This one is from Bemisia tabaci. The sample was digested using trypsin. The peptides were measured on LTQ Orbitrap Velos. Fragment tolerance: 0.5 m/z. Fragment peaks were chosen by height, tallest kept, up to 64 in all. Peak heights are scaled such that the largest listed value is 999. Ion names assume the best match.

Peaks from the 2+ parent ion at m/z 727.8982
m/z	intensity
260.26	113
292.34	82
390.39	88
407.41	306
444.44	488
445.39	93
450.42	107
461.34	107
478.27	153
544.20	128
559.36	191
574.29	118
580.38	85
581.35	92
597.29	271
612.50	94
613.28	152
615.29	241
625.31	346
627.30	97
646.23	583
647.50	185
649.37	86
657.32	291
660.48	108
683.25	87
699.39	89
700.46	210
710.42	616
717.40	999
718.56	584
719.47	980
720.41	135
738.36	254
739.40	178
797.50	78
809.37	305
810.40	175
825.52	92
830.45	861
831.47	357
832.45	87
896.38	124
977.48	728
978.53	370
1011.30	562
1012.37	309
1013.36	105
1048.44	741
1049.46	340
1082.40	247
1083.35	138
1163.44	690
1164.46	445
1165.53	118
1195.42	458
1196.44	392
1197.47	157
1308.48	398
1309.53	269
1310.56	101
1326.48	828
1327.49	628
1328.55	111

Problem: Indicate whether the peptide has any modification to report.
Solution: None to report.

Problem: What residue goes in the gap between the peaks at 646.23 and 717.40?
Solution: A residue mass of 71.04, that of alanine (A), matches the observed gap of 71.17.

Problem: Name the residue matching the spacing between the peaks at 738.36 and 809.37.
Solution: Gap 71.01: alanine (A), residue mass 71.04.

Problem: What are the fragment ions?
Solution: 260.26 = y2 +IK, 444.44 = y4 +AL, 559.36 = y5 +D, 646.23 = y6 +S, 717.40 = y7 +A, 830.45 = y8 +L, 977.48 = y9 +F, 1048.44 = y10 +A, 1163.44 = y11 +D, 1326.48 = y12 +Y, 478.27 = b4, 625.31 = b5 +F, 738.36 = b6 +L, 809.37 = b7 +A, 896.38 = b8 +S, 1011.30 = b9 +D, 1082.40 = b10 +A, 1195.42 = b11 +L, 1308.48 = b12 +I, 699.39 = y7-18, 597.29 = a5, 445.39 = y4 isotope, 718.56 = y7 isotope, 810.40 = b7 isotope, 831.47 = y8 isotope, 978.53 = y9 isotope, 1012.37 = b9 isotope, 1049.46 = y10 isotope, 1083.35 = b10 isotope, 1164.46 = y11 isotope, 1196.44 = b11 isotope, 1309.53 = b12 isotope, 1327.49 = y12 isotope

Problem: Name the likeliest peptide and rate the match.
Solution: KYDAFLASDALIK
Confidence: 0.99
Runners-up: none

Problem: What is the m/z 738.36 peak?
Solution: m/z 738.36 is due to b6, that is, the first 6 residues (KYDAFL), charge 1+.